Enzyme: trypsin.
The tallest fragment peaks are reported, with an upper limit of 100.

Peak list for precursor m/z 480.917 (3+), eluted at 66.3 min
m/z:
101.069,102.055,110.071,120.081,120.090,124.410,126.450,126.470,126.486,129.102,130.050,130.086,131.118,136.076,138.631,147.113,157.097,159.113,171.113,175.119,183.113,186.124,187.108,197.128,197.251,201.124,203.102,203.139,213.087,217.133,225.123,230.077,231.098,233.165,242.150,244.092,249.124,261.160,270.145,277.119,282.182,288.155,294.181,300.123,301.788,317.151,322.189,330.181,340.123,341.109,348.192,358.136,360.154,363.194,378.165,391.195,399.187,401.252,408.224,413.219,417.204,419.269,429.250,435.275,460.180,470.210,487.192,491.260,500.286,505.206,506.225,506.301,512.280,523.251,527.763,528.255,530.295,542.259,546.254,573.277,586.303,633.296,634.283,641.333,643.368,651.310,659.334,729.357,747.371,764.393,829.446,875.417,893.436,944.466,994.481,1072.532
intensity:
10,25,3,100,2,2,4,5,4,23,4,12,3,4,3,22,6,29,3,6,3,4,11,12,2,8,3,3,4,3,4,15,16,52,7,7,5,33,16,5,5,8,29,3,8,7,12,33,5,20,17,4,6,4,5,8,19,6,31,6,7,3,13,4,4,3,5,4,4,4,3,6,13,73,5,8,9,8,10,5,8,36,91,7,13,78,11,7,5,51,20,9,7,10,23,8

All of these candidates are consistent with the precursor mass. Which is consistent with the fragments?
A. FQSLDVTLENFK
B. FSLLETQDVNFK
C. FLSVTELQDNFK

C
Matching the b and y ions to the spectrum gives 3 for A, 4 for B and 10 for C.

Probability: 99%
Interpreted peaks: y1 at 147.11, y2 at 294.18, y3 at 408.22, y4 at 523.25, y5 at 651.31, y6 at 764.39, y7 at 893.44, y8 at 994.48, b2 at 261.16, b3 at 348.19, y1-H2O at 129.10, y1-NH3 at 130.09, y3-NH3 at 391.20, y4-NH3 at 506.23, y5-H2O at 633.30, y5-NH3 at 634.28, y5-H2O 2+ at 317.15, y6-NH3 at 747.37, b3-H2O at 330.18, b4-H2O at 429.25, b5-H2O at 530.30, b6-H2O at 659.33, a2 at 233.17, int(SV-CO) at 159.11, int(LS-H2O) at 183.11, int(SV) at 187.11, int(LS) at 201.12, int(TE-CO) at 203.10, int(TE-H2O) at 213.09, int(DN) at 230.08, int(TE) at 231.10, int(LQ) at 242.15, int(QD) at 244.09, int(SVT-H2O) at 270.15, int(SVT) at 288.16, int(QDN) at 358.14, int(QDNF) at 505.21, E immonium at 102.06, F immonium at 120.08